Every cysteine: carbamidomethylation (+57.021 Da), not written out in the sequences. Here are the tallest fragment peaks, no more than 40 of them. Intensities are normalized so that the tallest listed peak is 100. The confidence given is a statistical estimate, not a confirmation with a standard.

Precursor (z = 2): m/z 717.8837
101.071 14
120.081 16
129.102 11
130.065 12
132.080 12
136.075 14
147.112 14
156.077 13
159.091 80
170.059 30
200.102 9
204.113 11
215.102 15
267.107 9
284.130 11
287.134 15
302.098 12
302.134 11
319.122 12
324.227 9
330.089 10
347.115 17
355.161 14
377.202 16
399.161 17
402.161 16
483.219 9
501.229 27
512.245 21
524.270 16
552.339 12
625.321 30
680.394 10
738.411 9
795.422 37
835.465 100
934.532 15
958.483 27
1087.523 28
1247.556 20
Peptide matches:
#1 VDSAQVPLILDQH, probability 0.99
Modifications: none
Chemical formula: C63H103N17O21
Mass error: +1.0 ppm
Explained intensity: 43%
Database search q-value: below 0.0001
Neutral mass: 1433.753 Da
Residues the ladder does not order: V1-D2, A4-Q5, D11-Q12
Assignments:
  156.08 y1
  399.16 y3
  512.25 y4
  738.41 y6
  835.47 y7
  934.53 y8
  215.10 b2
  302.13 b3
  501.23 b5
  267.11 y2-NH3
  355.16 b4-H2O
  483.22 b5-H2O
  287.13 internal SAQ
  324.23 internal PLI
  402.16 internal DSAQ
  552.34 internal PLILD
  680.39 internal PLILDQ
  101.07 immonium Q
Apparently also in the isolation window: WCEYGLTFTEK, charge 2, m/z 717.32; its peaks: y1 147.11, b2 347.12, y3 377.20, y4 524.27, y5 625.32, y7 795.42, y8 958.48, y9 1087.52, y10 1247.56

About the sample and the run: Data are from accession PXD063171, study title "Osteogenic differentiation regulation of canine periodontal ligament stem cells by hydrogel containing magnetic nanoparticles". organism=Canis lupus lupus. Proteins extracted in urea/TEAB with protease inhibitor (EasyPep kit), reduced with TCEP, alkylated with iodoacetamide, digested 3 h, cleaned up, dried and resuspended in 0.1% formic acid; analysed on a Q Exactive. Experimental condition: material: periodontal ligament stem cells. For digestion, trypsin was used. Mass spectrometer used: Q Exactive.